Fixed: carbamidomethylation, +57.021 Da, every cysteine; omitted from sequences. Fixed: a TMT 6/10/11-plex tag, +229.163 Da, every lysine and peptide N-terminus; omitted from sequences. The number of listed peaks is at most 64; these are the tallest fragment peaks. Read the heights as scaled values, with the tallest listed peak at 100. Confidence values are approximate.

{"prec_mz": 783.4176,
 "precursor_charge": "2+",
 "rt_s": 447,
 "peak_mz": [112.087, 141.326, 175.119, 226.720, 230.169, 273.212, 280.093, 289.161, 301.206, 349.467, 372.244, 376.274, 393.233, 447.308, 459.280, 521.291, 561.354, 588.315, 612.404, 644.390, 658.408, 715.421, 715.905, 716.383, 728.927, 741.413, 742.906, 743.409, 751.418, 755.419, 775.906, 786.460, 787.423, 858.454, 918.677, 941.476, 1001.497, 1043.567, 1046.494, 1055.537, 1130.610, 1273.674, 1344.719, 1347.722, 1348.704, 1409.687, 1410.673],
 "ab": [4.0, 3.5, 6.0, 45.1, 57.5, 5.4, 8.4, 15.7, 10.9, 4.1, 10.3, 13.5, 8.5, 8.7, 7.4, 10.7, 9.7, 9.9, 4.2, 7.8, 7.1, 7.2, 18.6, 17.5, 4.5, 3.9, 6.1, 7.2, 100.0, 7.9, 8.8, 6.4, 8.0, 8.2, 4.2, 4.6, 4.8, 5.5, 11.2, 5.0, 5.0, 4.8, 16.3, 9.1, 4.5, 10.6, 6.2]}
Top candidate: AASEQAAM[+15.9949]NAK
P(correct): 99%
PTMs: oxidation on M8 | Theoretical neutral mass: 1564.8285 Da | Precursor error: -5.0 ppm | Cleavages seen: 10 of 10 | Neutral mass: 1564.821 Da | Order not fixed by the main ion series: none
Peak labels: 230.169 -> cleaved tag, 273.212 -> a1, 301.206 -> b1, 372.244 -> b2, 376.274 -> y1, 447.308 -> y2, 459.280 -> b3, 561.354 -> y3, 588.315 -> b4, 644.390 -> y4-CH4SO, 715.421 -> y5-CH4SO, 716.383 -> b5, 751.418 -> precursor-CH4SO 2+, 786.460 -> y6-CH4SO, 787.423 -> b6, 858.454 -> b7, 941.476 -> b8-CH4SO, 1043.567 -> y8-CH4SO, 1055.537 -> b9-CH4SO, 1130.610 -> y9-CH4SO

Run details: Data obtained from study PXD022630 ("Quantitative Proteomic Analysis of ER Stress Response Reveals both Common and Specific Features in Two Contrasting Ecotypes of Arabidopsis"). Material from Arabidopsis thaliana was analysed. The sample: material: whole seedlings. Peptides were generated by digestion with trypsin. Fragmentation by HCD; spectra measured on Q Exactive.